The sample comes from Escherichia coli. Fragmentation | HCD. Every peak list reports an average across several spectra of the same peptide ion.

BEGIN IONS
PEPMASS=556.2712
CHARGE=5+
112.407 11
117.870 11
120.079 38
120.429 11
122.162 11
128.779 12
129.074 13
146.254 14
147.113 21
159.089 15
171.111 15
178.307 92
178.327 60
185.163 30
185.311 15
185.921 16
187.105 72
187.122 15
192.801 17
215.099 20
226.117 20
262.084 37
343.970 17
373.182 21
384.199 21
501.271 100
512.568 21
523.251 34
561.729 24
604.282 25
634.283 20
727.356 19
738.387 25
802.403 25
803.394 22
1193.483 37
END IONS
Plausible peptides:
  NM[+15.9949]ITGAAQM[+15.9949]DGAILVVAATDGPM[+15.9949]PQTR: high
Molecular formula: C114H193N33O41S3
Share of listed intensity explained: 32%
Bond coverage: 7 of 26
Matched peaks:
- y4, 501.271
- b2, 262.084
- b12, 1193.483
- y7-CH4SO, 738.387
- y7, 802.403
- b6, 604.282
- b8, 803.394
- y6^2, 373.182
- y6-H2O, 727.356